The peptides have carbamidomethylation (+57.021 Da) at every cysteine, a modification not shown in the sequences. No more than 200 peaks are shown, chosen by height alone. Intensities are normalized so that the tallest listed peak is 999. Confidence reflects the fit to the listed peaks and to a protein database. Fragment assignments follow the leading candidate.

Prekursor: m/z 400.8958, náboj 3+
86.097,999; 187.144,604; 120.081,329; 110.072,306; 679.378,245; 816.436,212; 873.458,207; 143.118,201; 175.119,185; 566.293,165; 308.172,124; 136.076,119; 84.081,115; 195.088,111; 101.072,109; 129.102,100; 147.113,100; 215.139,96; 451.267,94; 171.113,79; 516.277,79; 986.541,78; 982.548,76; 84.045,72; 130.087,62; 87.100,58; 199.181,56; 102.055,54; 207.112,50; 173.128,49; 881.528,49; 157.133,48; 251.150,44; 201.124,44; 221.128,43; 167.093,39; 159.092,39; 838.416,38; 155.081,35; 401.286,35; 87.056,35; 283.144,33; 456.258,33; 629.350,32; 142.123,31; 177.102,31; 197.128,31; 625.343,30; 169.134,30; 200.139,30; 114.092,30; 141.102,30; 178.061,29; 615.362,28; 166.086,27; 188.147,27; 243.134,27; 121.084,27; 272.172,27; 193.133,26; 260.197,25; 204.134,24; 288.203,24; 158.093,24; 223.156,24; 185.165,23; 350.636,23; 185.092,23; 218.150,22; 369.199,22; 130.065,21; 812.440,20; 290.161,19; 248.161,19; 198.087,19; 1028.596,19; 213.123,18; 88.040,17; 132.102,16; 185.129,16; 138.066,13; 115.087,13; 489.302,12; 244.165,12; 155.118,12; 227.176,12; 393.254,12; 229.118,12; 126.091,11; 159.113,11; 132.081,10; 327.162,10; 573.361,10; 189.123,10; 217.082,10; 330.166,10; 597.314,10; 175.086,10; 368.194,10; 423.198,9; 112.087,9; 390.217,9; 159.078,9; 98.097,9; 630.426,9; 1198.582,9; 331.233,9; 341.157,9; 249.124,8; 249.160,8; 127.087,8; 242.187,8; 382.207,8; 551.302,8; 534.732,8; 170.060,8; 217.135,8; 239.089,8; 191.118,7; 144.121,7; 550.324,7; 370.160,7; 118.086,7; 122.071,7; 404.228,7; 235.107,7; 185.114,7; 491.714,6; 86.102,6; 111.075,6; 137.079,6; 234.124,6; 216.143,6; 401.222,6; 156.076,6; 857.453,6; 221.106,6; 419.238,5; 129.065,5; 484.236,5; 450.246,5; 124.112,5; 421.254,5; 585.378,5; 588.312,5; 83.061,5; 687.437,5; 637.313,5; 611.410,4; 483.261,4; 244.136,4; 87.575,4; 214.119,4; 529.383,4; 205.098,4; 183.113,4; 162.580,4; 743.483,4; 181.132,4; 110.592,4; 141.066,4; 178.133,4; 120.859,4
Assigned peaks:
86.097  immonium L/I
87.100  immonium L/I+i
112.087  immonium R-NH3
158.093  y1-NH3
175.119  y1
187.144  a2
188.147  a2+i
193.133  y3²⁺
197.128  b2-H2O
215.139  b2
216.143  b2+i
244.165  a3
272.172  y2
456.258  y8-H2O²⁺
550.324  y10²⁺
585.378  y5
816.436  b8
986.541  y9
Best match: TLGLCALSLPR
Probability correct: 0.40
Lower-ranked matches: something else (0.60)
Precursor neutral mass: 1199.666 Da

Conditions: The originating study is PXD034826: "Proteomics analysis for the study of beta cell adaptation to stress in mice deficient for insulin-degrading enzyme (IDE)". The sample comes from Mus musculus. Cleavage enzyme: trypsin. The peptides were measured on timsTOF. Charge deconvolution was applied to those fragments whose charge was readable.